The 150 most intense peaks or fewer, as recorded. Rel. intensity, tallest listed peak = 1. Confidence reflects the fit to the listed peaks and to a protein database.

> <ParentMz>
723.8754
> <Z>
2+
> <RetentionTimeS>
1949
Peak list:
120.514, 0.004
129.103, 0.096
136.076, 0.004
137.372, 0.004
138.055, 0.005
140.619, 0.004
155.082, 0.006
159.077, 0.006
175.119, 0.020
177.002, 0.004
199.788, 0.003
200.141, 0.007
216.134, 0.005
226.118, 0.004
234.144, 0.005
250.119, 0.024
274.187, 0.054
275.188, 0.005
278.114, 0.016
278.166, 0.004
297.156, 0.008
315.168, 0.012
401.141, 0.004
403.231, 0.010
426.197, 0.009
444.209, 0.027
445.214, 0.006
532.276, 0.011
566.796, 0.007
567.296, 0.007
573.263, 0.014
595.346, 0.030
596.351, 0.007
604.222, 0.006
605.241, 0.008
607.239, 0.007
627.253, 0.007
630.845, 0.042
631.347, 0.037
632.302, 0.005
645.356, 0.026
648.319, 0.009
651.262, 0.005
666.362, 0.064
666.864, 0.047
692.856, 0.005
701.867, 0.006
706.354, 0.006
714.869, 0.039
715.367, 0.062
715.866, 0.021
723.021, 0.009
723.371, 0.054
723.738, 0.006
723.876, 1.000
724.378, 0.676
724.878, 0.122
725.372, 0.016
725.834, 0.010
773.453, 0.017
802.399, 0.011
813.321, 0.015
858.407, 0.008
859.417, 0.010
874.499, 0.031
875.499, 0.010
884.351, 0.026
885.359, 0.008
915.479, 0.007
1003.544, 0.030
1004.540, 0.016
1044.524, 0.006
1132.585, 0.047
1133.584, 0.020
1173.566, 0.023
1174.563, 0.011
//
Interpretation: DAKEETKLEEVR - confident, 99%
PTMs: none; Molecular formula: C60H103N17O24; Error: +0.0 ppm; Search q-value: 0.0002; Source protein: Uncharacterized protein (WBGene00104946, A0A8R1YFW3); Protein positions: 2591-2602; Taxon: Pristionchus pacificus; Observed mass: 1445.736 Da; Stretches of unproven order: none
Annotated peaks: {"723.876": "p++", "724.378": "p++ iso1", "724.878": "p++ iso2", "666.362": "y11++", "715.367": "p-NH3++", "274.187": "y2+", "1132.585": "y9+", "666.864": "y11++ iso1", "630.845": "y10++", "714.869": "p-H2O++", "631.347": "y10++ iso1", "874.499": "y7+", "1003.544": "y8+", "444.209": "b4+", "645.356": "y5+", "1173.566": "b10+", "715.866": "p-NH3++ iso1", "175.119": "y1+", "1133.584": "y9+ iso1", "773.453": "y6+", "1004.540": "y8+ iso1", "315.168": "b3+", "1174.563": "b10+ iso1", "802.399": "b7+", "532.276": "y4+", "403.231": "y3+", "875.499": "y7+ iso1", "426.197": "b4-H2O+", "297.156": "b3-H2O+", "566.796": "y9++", "915.479": "b8+", "567.296": "y9++ iso1", "200.141": "AK internal", "1044.524": "b9+", "445.214": "b4+ iso1", "159.077": "a2+", "275.188": "y2+ iso1"}

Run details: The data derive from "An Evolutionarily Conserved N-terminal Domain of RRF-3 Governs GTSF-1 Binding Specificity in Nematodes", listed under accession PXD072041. The study covers Caenorhabditis briggsae and Pristionchus pacificus. The study tests whether the nematode GTSF-1 binds the RNA-dependent RNA polymerase RRF-3, rather than PIWI, across nematode species, and maps the binding domain. Immunoprecipitation with mass spectrometry of GTSF-1 from gravid adult lysates of C. briggsae and P. pacificus was compared with rabbit IgG control pull-downs or gtsf-1 deletion animals, with 4 biological replicates. Sample conditions: material: whole animals (gravid adults); genotype: wild type; treatment: IgG control (rabbit IgG); time: adult; extract: immunoprecipitation. Digestion enzyme: trypsin. Tandem mass spectra were obtained on Q Exactive Plus by means of HCD fragmentation.